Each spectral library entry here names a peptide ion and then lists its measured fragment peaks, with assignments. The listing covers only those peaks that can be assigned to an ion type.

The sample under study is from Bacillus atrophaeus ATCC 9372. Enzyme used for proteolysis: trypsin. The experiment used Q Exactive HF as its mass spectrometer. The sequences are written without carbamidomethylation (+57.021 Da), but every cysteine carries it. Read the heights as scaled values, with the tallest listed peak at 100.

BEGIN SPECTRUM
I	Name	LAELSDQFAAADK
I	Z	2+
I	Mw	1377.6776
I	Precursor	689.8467
pico 101.071 intens. 3 (imm Q)
pico 102.055 intens. 9 (imm E)
pico 120.080 intens. 3 (imm F)
pico 129.102 intens. 11 (y1-H2O)
pico 130.086 intens. 5 (y1-NH3)
pico 147.112 intens. 11 (y1)
pico 157.133 intens. 66 (a2)
pico 173.091 intens. 8 (int. AE-CO)
pico 185.128 intens. 100 (b2)
pico 201.087 intens. 20 (int. AE)
pico 201.122 intens. 6 (int. LS)
pico 215.138 intens. 21 (int. EL-CO)
pico 225.123 intens. 5 (int. EL-H2O)
pico 243.133 intens. 10 (int. EL)
pico 244.093 intens. 4 (int. DQ)
pico 262.139 intens. 15 (y2)
pico 286.174 intens. 6 (a3)
pico 314.170 intens. 70 (b3)
pico 329.144 intens. 3 (int. AAAD)
pico 331.123 intens. 3 (int. SDQ)
pico 333.177 intens. 26 (y3)
pico 391.163 intens. 3 (int. DQF)
pico 399.256 intens. 3 (a4)
pico 404.212 intens. 27 (y4)
pico 427.253 intens. 6 (b4)
pico 444.204 intens. 3 (int. LSDQ)
pico 475.249 intens. 26 (y5)
pico 478.192 intens. 4 (int. SDQF)
pico 622.318 intens. 25 (y6)
pico 733.345 intens. 11 (y7-NH3)
pico 750.379 intens. 19 (y7)
pico 848.379 intens. 3 (y8-NH3)
pico 865.402 intens. 32 (y8)
pico 934.426 intens. 6 (y9-H2O)
pico 935.414 intens. 4 (y9-NH3)
pico 952.434 intens. 97 (y9)
pico 1048.495 intens. 3 (y10-NH3)
pico 1065.520 intens. 42 (y10)
pico 1194.557 intens. 23 (y11)
pico 1265.588 intens. 13 (y12)
END SPECTRUM
Est. probability: 0.99

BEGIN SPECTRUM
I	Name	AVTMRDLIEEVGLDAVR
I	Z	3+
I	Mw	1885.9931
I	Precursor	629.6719
pico 143.117 intens. 66 (a2)
pico 171.113 intens. 29 (b2)
pico 175.118 intens. 70 (y1)
pico 201.123 intens. 21 (int. VT)
pico 229.118 intens. 19 (int. DL)
pico 243.133 intens. 11 (int. IE)
pico 259.092 intens. 27 (int. EE)
pico 345.225 intens. 51 (y3)
pico 460.252 intens. 42 (y4)
pico 573.342 intens. 17 (y5)
pico 613.332 intens. 18 (y6-NH3)
pico 674.326 intens. 22 (b6)
pico 729.426 intens. 46 (y7)
pico 787.411 intens. 61 (b7)
pico 858.468 intens. 36 (y8)
pico 858.948 intens. 64 (y15^2)
pico 900.501 intens. 57 (b8)
pico 987.511 intens. 32 (y9)
pico 1029.534 intens. 57 (b9)
pico 1158.579 intens. 100 (b10)
END SPECTRUM
Est. probability: 0.99

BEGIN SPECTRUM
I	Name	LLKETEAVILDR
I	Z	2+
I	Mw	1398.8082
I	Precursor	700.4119
pico 175.119 intens. 46 (y1)
pico 199.180 intens. 50 (a2)
pico 227.175 intens. 13 (b2)
pico 240.134 intens. 16 (int. KE-H2O)
pico 242.186 intens. 18 (int. LK)
pico 258.144 intens. 9 (int. KE)
pico 355.266 intens. 6 (b3)
pico 386.205 intens. 7 (y3-NH3)
pico 403.227 intens. 16 (y3)
pico 466.302 intens. 7 (b4-H2O)
pico 484.313 intens. 28 (b4)
pico 516.310 intens. 21 (y4)
pico 578.327 intens. 6 (y10-H2O^2)
pico 578.816 intens. 16 (y10-NH3^2)
pico 587.325 intens. 100 (y10^2)
pico 615.379 intens. 17 (y5)
pico 643.868 intens. 15 (y11^2)
pico 686.420 intens. 32 (y6)
pico 691.406 intens. 6 (precursor-H2O^2)
pico 815.459 intens. 31 (y7)
pico 916.506 intens. 95 (y8)
pico 1027.524 intens. 13 (y9-H2O)
pico 1045.549 intens. 91 (y9)
pico 1173.647 intens. 37 (y10)
END SPECTRUM
Est. probability: 0.99